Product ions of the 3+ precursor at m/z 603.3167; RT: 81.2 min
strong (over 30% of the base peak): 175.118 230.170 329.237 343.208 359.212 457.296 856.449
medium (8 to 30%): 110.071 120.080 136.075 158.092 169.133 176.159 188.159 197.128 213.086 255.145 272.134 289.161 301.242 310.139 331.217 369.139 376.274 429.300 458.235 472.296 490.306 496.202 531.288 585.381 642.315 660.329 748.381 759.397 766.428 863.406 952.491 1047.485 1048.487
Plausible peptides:
1. [TMT6plex]-VQPPDADPVEIENR (almost certain)
Modified residues: a TMT 6/10/11-plex tag on the N-terminus
Calculated mass: 1806.9315 Da
Precursor error: -1.8 ppm
Intensity explained: 62%
Bonds covered: 9 of 13
From protein: DNA-directed RNA polymerase III subunit RPC6 (POLR3F, Q9H1D9)
Taxon: Homo sapiens
Labelled peaks: 158.092 y(1)-NH3 | 169.133 int. PV-CO | 175.118 y(1) | 197.128 int. PV | 213.086 int. PD | 230.170 intact tag | 272.134 y(2)-NH3 | 289.161 y(2) | 301.242 a(1) | 310.139 int. PPD | 329.237 b(1) | 429.300 a(2) | 457.296 b(2) | 496.202 int. PPDAD | 531.288 y(4) | 642.315 y(5)-H2O | 660.329 y(5) | 759.397 y(6) | 766.428 b(5) | 856.449 y(7) | 952.491 b(7)

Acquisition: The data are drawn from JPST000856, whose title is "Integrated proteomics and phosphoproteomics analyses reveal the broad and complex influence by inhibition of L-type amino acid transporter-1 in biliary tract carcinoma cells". Biological source: Homo sapiens. Sample details: strain: KKU-100; material: biliary tract cancer cells; extract: whole proteome. Protein cleavage by trypsin. Run on Q Exactive.